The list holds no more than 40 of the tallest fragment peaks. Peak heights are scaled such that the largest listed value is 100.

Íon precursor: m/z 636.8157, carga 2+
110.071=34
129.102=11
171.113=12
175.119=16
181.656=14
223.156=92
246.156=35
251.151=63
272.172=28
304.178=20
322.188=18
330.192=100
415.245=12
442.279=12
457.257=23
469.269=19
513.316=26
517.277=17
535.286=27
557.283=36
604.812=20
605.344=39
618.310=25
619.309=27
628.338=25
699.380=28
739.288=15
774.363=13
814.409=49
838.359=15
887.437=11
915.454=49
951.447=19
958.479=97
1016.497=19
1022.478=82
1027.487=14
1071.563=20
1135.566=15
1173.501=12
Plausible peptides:
1. HIAIVAC(cam)M(ox)DAR | secure
Mods: carbamidomethylation on C7 and oxidation on M8; Molecular formula: C52H89N17O16S2; Precursor mass error: +4.2 ppm; Intensity explained: 48%; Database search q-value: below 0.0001; Observed mass: 1271.617 Da; Order not fixed by the main ion series: A6-D9
Fragment matches:
- y1+, 175.119
- y2+, 246.156
- y6+, 739.288
- y7+, 838.359
- y8+, 951.447
- y9+, 1022.478
- y10+, 1135.566
- b2+, 251.151
- b3+, 322.188
- y7-CH4SO+, 774.363
- y8-CH4SO+, 887.437
- y9-CH4SO+, 958.479
- y10-CH4SO+, 1071.563
- b3-H2O+, 304.178
- a2+, 223.156
- prec-CH4SO++, 604.812
- imm. H, 110.071
Looks chimeric with: TGPTTDADAAVPR, 2+, precursor 636.32. Ions: y2+ 272.172, y4+ 442.279, y5+ 513.316, y7+ 699.380, y8+ 814.409, y9+ 915.454, y10+ 1016.497

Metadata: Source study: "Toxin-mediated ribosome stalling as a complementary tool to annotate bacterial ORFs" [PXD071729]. The biological source of the sample is Mycobacterium tuberculosis H37Rv. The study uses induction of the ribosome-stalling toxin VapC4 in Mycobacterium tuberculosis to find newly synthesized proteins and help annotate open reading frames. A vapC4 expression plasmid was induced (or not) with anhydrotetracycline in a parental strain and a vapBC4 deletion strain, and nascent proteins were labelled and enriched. The peptides result from digestion with trypsin. The instrument was Orbitrap Eclipse.